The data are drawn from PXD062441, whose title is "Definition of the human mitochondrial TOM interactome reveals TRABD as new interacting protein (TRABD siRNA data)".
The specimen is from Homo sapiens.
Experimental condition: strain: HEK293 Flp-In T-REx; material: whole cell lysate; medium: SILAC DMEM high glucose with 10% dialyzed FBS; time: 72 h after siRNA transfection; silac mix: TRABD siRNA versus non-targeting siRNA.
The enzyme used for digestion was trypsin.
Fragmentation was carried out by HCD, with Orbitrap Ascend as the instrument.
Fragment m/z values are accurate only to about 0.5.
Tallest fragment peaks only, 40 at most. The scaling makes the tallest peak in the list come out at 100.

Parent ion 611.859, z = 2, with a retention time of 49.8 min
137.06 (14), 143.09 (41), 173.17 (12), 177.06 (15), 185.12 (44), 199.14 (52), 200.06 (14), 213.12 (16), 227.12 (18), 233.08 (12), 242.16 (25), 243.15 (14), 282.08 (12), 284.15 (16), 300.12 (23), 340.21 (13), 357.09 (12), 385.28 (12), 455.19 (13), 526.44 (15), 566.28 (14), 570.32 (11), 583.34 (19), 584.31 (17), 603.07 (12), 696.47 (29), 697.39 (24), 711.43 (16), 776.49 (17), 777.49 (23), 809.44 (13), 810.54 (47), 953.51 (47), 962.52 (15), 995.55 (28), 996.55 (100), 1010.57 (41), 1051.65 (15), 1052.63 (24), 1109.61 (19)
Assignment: LVSIVADQLEK[Label:13C(6)15N(2)] (confident)
Modified residues: a heavy SILAC label on K11
Formula: C48[13C]6H95N11[15N]2O18
Matched intensity: 33%
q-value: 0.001
Protein match: UDP-N-acetylglucosamine--peptide N-acetylglucosaminyltransferase 110 kDa subunit (OGT, O15294)
Protein positions: 489-499
Species: Homo sapiens
Measured neutral mass: 1221.703 Da
Residues the ladder does not order: D7-L9, E10-K11
Matched peaks: {"y7": 810.54, "a2": 185.12, "y9": 1010.57, "b3": 300.12, "b6": 583.34, "y10": 1109.61, "b2": 213.12, "y2": 284.15, "y6": 711.43, "y1-H2O": 137.06, "b8-NH3": 809.44, "b3-H2O": 282.08, "a4": 385.28, "precursor-H2O²⁺": 603.07}